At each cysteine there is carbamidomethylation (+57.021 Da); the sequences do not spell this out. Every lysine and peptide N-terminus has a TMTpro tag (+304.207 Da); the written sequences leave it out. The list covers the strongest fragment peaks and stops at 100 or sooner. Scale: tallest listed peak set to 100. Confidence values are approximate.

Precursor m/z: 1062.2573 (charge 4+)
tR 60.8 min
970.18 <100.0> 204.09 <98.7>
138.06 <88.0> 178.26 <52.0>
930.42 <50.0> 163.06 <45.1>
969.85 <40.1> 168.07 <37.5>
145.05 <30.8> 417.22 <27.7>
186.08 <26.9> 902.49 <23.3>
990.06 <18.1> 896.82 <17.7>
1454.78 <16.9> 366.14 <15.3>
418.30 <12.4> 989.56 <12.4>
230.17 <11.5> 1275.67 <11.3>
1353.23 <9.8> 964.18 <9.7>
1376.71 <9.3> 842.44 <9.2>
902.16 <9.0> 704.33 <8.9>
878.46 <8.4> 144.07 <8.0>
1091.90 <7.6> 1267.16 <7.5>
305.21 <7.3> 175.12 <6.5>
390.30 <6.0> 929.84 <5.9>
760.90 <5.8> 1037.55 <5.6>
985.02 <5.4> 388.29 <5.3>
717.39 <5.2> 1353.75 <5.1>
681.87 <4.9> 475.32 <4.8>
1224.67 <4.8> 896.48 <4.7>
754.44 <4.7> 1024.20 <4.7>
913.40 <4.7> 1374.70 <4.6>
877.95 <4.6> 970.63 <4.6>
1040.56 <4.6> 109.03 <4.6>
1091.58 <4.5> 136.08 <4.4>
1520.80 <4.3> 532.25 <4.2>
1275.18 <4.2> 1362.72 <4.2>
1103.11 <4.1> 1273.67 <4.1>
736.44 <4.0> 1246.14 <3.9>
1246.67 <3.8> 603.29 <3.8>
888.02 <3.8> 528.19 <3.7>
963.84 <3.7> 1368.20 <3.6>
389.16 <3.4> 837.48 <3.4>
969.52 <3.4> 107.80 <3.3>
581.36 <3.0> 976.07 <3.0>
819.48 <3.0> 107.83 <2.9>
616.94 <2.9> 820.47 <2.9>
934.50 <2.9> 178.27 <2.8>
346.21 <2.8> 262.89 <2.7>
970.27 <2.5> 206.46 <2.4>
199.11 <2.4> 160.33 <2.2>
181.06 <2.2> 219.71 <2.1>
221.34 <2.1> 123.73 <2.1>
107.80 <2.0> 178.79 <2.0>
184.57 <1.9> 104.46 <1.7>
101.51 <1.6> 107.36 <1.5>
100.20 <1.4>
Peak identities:
Y1^3+i	970.18
ox HexNAc	204.09
ox HexNAc fragment	138.06
y8	930.42
Y1^3	969.85
ox HexNAc-2H2O	168.07
y3	417.22
ox HexNAc-H2O	186.08
Y0^3+i	902.49
ox HexHexNAc	366.14
b1	418.30
y12^2	842.44
Y0^3	902.16
y6	704.33
y13^2+i	878.46
ox HexNAc fragment	144.07
tag ion	305.21
y1	175.12
a1	390.30
y11^2	760.90
Y2^3	1037.55
y15^2	985.02
y10^2	717.39
y9^2	681.87
b2	475.32
int YSAK	754.44
y8-NH3	913.40
y13^2	877.95
Imm-Y	136.08
y11	1520.80
y4	532.25
b4	736.44
y5	603.29
b11^2	888.02
ox Hex2HexNAc	528.19
b5	837.48
b5-H2O	819.48
y14^2	934.50
Top candidate: LGN(+1540.53)FTLAYSAKPETADNQR via the M+1 peak, 0.90
Mods: an N-glycan of composition HexNAc2Hex7 on N3
Theoretical neutral mass: 4243.9762 Da
Species: Mus musculus

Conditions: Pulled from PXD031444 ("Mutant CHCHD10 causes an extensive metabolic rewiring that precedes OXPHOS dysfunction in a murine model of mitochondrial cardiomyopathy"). Species of origin: Mus musculus. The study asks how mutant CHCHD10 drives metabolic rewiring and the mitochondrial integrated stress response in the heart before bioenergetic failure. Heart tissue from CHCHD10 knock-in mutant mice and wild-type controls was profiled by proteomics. The sample: material: heart. Enzymatic digestion was performed using trypsin. Mass spectrometer Orbitrap Fusion Lumos, fragmentation HCD.